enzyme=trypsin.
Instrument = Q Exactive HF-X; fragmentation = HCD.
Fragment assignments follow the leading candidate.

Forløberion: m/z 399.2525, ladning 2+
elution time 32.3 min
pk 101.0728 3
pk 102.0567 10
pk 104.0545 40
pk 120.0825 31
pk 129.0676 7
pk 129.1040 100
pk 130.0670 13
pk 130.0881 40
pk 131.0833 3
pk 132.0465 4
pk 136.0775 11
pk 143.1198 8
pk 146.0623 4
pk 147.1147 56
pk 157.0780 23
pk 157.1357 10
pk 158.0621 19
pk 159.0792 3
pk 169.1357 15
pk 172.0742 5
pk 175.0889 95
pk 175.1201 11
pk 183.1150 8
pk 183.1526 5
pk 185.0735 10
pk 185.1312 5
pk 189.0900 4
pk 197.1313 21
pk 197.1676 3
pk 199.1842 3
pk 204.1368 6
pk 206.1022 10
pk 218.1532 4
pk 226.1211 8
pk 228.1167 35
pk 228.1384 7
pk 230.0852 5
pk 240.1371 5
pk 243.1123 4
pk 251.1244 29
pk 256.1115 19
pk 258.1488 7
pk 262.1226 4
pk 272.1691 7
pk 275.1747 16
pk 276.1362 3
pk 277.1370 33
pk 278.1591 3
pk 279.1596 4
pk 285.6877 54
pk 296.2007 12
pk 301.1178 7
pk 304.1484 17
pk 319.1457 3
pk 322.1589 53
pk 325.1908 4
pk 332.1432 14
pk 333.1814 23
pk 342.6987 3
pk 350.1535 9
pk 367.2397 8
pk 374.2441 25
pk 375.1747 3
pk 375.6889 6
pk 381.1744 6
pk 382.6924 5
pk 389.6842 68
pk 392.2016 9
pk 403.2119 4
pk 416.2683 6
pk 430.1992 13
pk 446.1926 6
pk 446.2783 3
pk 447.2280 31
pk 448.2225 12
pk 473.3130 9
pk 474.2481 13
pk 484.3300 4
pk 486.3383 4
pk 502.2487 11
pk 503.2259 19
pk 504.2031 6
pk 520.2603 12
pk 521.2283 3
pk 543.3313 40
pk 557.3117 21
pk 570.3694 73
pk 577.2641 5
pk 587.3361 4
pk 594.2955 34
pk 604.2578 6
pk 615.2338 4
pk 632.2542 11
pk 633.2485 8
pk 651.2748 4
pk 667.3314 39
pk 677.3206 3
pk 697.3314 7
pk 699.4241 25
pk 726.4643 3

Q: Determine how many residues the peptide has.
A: Number of residues: 9.

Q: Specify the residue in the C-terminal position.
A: Lysine, written K.

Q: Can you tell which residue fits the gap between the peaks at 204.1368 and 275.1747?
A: The two peaks differ by 71.0379; this matches alanine (A), residue mass 71.0371.

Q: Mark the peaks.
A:
147.1147: y1
204.1368: y2
275.1747: y3
374.2441: y4
473.3130: y5
570.3694: y6
285.6877: y6 2+
726.4643: y8
129.0676: b2
228.1384: b3
325.1908: b4
129.1040: y1-H2O
130.0881: y1-NH3
258.1488: y3-NH3
101.0728: a2

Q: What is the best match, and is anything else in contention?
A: AGVPVVAGK
Estimated probability: 99%

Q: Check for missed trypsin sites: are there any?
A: Missed sites: 0.